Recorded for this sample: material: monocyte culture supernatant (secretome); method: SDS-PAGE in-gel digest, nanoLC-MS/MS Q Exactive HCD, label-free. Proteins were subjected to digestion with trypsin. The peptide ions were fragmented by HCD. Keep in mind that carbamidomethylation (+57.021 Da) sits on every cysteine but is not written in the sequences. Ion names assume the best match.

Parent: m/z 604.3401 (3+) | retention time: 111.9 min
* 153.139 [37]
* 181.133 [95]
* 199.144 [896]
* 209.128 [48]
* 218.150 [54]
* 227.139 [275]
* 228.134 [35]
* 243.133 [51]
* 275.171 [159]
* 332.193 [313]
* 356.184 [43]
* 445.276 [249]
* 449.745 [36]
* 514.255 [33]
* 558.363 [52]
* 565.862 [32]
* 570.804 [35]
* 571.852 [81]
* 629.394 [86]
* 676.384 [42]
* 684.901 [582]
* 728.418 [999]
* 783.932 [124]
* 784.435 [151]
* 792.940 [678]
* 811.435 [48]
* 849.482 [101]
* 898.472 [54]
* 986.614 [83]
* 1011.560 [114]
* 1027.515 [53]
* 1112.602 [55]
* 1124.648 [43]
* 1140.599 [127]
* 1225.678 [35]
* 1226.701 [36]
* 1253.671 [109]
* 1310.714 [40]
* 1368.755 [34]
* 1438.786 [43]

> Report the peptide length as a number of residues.
Residues: 17.

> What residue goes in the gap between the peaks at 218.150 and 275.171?
The spacing comes out at 57.021. That corresponds to glycine (G), residue mass 57.021.

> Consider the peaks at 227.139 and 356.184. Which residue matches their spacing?
Here the gap is 129.045, a match for glutamate (E) with its residue mass of 129.043.

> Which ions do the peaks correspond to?
m/z 218.150: y_2 +AK
m/z 275.171: y_3 +G
m/z 332.193: y_4 +G
m/z 445.276: y_5 +L
m/z 558.363: y_6 +I
m/z 629.394: y_7 +A
m/z 986.614: y_10 +PFL
m/z 571.852: y_11²⁺ +R
m/z 684.901: y_13²⁺ +PE
m/z 728.418: y_14²⁺ +S
m/z 792.940: y_15²⁺ +E
m/z 849.482: y_16²⁺ +L
m/z 227.139: b_2 +[Acetyl]-AL
m/z 356.184: b_3 +E
m/z 1253.671: b_11
m/z 676.384: y_13-NH3²⁺
m/z 1438.786: y_14-NH3
m/z 783.932: y_15-H2O²⁺
m/z 784.435: y_15-NH3²⁺
m/z 209.128: b_2-H2O
m/z 199.144: a_2
m/z 228.134: int(LGG)
m/z 243.133: int(LE)

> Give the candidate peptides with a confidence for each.
#1 [Acetyl]-ALESPERPFLAILGGAK, high

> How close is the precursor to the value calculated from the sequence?
Expected m/z 604.3402; deviation -0.2 ppm.

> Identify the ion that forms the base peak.
At m/z 728.418: y_14²⁺, corresponding to the last 14 residues (SPERPFLAILGGAK), charge 2+.

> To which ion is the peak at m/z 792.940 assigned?
m/z: 792.940 | Ion: y_15²⁺ | Description: the last 15 residues (ESPERPFLAILGGAK), charge 2+

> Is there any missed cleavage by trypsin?
No site was missed.